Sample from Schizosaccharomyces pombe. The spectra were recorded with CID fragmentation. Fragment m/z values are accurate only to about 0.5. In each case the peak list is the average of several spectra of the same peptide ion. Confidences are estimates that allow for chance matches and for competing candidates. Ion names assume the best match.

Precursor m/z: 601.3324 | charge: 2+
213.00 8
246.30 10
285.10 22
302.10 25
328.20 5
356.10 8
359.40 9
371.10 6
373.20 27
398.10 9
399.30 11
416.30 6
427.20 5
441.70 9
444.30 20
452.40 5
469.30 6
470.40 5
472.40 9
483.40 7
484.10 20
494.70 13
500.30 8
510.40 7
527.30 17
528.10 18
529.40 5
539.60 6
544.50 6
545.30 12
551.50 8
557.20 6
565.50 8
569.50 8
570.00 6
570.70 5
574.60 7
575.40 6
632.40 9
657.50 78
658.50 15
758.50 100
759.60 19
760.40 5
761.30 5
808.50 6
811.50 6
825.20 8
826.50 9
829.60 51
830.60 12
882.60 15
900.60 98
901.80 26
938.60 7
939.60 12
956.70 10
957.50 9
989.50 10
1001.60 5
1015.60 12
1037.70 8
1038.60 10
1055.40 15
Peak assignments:
758.50  y7
900.60  y9
657.50  y6
829.60  y8
373.20  b3
302.10  b2
444.30  b4
759.60  y7 M+1
527.30  b5-H2O
882.60  y9-H2O
658.50  y6 M+1
545.30  b5
830.60  y8 M+1
939.60  b9-NH3
1015.60  y10
1038.60  b10-NH3
246.30  y2
472.40  y4
359.40  y3
826.50  b8-NH3
1037.70  b10-H2O
938.60  b9-H2O
811.50  y8-H2O
416.30  a4
427.20  b4-NH3
Best hit: WDAATGQLIVK [secure, 99%]
Explained intensity: 63%
Cleavages seen: 8 of 10
Species: Schizosaccharomyces pombe